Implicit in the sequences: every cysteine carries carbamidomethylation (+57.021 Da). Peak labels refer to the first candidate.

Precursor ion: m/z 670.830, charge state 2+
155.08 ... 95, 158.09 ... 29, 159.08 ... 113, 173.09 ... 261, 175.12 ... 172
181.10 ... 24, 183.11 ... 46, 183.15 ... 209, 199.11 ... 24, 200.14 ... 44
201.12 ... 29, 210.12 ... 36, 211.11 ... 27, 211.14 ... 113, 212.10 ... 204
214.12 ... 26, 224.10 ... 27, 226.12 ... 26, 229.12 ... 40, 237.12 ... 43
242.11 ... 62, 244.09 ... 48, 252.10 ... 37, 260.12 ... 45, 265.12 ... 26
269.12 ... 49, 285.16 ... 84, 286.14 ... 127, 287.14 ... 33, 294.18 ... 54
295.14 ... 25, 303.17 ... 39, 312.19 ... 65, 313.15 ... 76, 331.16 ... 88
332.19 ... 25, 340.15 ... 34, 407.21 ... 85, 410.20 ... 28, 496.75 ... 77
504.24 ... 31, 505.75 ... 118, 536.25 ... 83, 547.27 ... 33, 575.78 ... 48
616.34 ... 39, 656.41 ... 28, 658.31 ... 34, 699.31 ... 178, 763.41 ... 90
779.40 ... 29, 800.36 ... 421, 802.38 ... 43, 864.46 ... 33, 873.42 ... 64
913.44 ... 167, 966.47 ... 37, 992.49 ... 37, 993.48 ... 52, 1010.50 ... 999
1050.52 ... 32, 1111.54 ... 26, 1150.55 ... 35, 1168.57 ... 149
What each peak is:
y8	1010.50
y6	800.36
b2	173.09
internal-PL-CO	183.15
b3-H2O	212.10
y5	699.31
y1	175.12
y7	913.44
y10	1168.57
y8^2	505.75
internal-PL	211.14
internal-TG	159.08
b2-H2O	155.08
b4	331.16
y3	407.21
y4	536.25
y8-H2O^2	496.75
b4-H2O	313.15
internal-TPL	312.19
internal-TGT-H2O	242.11
internal-TPL-H2O	294.18
y8-NH3	993.48
y10-H2O^2	575.78
internal-TGT	260.12
internal-TY-CO	237.12
y8-H2O	992.49
y10-H2O	1150.55
y9-H2O^2	547.27
y1-NH3	158.09
b5-H2O	410.20
y9	1111.54
internal-TY	265.12
internal-TP	199.11
internal-TP-H2O	181.10
Possible identities:
- ATGTPLTYETMR - confident
Cleavages seen: 9 of 11 | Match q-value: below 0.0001 | Protein: Transcriptional regulator, putative (SPO3645, Q5LMB8) | Residues: 131-142 | Neutral mass: 1339.645 Da

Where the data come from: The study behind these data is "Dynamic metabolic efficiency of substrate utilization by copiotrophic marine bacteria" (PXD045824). Species listed for the study: Alteromonas macleodii and Ruegeria pomeroyi DSS-3. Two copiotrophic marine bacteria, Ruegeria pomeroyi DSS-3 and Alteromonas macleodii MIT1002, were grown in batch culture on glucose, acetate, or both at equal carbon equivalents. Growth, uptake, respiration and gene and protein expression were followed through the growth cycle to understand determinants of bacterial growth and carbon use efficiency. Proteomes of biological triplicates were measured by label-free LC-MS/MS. Recorded for this sample: strain: DSS-3; material: cells; medium: glucose + acetate. The digestion used trypsin. Spectra from Orbitrap Fusion.